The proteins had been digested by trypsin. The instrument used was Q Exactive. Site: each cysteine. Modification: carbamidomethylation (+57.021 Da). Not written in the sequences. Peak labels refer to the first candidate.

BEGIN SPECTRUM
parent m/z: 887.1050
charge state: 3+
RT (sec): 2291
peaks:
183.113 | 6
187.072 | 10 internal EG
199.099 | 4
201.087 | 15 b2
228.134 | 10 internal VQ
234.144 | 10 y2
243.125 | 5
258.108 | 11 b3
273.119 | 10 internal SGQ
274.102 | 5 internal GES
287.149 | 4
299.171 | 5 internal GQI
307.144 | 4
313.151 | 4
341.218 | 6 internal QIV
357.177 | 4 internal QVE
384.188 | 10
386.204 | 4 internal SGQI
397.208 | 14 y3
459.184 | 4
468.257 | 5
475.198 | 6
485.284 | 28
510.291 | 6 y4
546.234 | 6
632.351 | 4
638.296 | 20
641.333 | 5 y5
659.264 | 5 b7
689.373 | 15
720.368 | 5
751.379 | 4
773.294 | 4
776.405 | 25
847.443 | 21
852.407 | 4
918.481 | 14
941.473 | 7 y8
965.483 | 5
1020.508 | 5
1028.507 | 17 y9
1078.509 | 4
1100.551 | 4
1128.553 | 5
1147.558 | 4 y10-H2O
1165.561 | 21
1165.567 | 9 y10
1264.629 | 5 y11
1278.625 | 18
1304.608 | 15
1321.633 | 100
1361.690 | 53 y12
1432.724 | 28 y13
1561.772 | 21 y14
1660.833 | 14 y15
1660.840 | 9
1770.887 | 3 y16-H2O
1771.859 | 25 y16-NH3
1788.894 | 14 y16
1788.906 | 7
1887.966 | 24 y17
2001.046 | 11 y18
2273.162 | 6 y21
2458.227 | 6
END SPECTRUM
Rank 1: AEGESGQIVQVEAPVHSSNVMLYSK, probability 99%
PTMs: none
Bond coverage: 18 of 24
Neutral mass: 2658.293 Da